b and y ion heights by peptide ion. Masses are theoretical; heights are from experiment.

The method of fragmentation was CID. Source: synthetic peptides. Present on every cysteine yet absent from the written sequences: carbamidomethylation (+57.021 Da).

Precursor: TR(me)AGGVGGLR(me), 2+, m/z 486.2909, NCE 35
189.13 33 y1+
272.17 8 b2+
302.22 2 y2+
315.19 3 y7++
335.69 1 b8++
343.21 3 b3+
359.24 3 y3+
400.23 3 b4+
416.26 15 y4+
435.77 15 y9++
457.25 2 b5+
515.33 4 y5+
556.32 10 b6+
572.35 6 y6+
613.34 7 b7+
629.37 33 y7+
670.36 26 b8+
700.41 100 y8+
783.45 68 b9+

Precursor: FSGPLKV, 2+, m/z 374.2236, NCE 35
118.09 4 y1+
228.66 3 y4++
235.11 48 b2+
246.18 13 y2+
257.17 5 y5++
292.13 2 b3+
315.68 4 b6++
359.27 2 y3+
456.32 10 y4+
502.27 9 b5+
513.34 100 y5+
600.37 24 y6+
630.36 15 b6+

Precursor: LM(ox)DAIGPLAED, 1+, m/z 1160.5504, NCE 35
447.21 3 y4+
544.26 34 y5+
560.27 6 b5+
601.28 100 y6+
617.30 3 b6+
714.35 39 b7+
785.40 11 y8+
827.43 24 b8+
898.47 58 b9+
900.43 10 y9+
1027.51 95 b10+
1047.47 3 y10+

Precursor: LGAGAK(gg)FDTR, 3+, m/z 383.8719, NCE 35
171.11 12 b2+
175.12 2 y1+
242.15 3 b3+
269.63 6 y4++
276.17 35 y2+
299.17 1 b4+
306.68 10 b6++
370.21 11 b5+
391.19 18 y3+
426.22 3 y6++
437.72 13 b8++
454.73 16 y7++
490.25 37 y8++
518.76 100 y9++
538.26 35 y4+
612.35 4 b6+

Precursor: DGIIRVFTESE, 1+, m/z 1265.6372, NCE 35
555.32 2 b5+
867.42 2 y7+
980.50 1 y8+
1031.55 12 b9+
1093.59 1 y9+
1118.58 4 b10+
1150.61 100 y10+